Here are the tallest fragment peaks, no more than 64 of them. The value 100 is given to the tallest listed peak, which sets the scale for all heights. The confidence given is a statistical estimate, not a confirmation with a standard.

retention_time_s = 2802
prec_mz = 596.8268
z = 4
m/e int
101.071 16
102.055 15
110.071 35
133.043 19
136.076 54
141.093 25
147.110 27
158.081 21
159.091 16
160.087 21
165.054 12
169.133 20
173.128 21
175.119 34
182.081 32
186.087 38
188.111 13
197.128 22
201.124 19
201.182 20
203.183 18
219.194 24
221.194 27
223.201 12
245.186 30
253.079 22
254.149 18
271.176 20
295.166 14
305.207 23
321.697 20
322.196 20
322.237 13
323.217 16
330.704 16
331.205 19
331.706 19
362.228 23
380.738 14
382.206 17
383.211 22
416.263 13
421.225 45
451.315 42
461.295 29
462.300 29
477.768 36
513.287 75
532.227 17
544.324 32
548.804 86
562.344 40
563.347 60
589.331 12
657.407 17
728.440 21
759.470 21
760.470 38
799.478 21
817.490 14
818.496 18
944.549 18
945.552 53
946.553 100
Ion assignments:
immonium Q	101.07
immonium E	102.06
immonium H	110.07
immonium C(cam)	133.04
y1	175.12
y2-NH3	271.18
y3	416.26
b6²⁺	421.23
b7²⁺	477.77
b8²⁺	513.29
y4	544.32
b9²⁺	548.80
y5	657.41
y6	728.44
y7	799.48
Possible peptides:
- [iTRAQ8plex]-GHVGADLAALC[Carbamidomethyl]SEAALQQIR | 0.90
Formula: C94[13C]7H170N31[15N]O32S; Error: +8.2 ppm; Share of listed intensity explained: 28%; From protein: vesicle-fusing ATPase (C7M84_002897, A0A423TPP0); Taxon: Penaeus vannamei; Observed mass: 2383.278 Da; Stretches of unproven order: G1-D6, L10-E13, Q18-I19

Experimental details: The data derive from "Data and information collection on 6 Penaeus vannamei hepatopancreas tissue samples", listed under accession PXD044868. Sample origin: Penaeus vannamei. Cleavage enzyme: trypsin. Instrument used: Q Exactive HF.